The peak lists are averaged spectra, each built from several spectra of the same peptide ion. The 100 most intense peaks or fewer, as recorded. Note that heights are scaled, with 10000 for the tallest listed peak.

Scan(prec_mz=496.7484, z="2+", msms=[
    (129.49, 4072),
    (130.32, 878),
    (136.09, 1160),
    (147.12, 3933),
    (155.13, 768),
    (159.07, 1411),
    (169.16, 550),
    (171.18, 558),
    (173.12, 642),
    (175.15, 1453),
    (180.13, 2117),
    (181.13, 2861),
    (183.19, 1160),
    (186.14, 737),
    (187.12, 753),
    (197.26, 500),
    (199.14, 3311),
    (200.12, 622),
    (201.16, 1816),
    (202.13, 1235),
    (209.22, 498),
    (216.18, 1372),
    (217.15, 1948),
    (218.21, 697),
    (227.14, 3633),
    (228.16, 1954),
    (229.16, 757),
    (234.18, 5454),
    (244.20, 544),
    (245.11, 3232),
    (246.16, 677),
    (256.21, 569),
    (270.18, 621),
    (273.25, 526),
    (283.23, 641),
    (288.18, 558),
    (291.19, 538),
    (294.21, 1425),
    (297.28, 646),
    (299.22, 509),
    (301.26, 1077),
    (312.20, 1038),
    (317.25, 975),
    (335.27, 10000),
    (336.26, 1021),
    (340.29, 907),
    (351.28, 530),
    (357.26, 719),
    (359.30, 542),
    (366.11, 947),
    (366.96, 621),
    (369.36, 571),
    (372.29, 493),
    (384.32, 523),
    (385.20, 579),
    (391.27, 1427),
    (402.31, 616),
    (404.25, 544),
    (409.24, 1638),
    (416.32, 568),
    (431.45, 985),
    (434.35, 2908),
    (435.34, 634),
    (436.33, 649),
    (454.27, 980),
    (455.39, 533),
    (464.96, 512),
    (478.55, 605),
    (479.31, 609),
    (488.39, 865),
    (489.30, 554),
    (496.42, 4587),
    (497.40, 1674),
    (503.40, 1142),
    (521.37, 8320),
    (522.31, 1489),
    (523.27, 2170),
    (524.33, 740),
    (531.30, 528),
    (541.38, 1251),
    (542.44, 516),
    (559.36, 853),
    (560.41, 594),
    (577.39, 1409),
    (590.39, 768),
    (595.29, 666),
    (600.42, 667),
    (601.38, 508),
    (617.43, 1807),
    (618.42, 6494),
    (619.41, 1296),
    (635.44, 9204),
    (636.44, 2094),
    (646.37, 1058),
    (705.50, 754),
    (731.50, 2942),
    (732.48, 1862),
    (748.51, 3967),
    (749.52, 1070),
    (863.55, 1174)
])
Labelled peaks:
y1	147.12
y2-18	216.18
a2 or y2-17	217.15
b2-18	227.14
y2	234.18
b2	245.11
y3-18	317.25
y3	335.27
b3-18	340.29
y4-18	416.32
y4	434.35
y4+i	435.34
b4-18	454.27
y5-18	503.40
y5	521.37
y5+i	522.31
a5	531.30
b5-18	541.38
b5-18+i	542.44
b5	559.36
y6-18	617.43
y6-17	618.42
y6-17+i	619.41
y6	635.44
y6+i	636.44
y7	748.51
y7+i	749.52
y8	863.55
Sequence: EDLNSVTSK
Match confidence: 0.99
Calculated monoisotopic mass: 991.4822 Da
Intensity explained: 50%
Stretches of unproven order: none

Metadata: organism=Zea mays. Fragmentation method: HCD. MS2 resolution: low (0.5 m/z tolerance).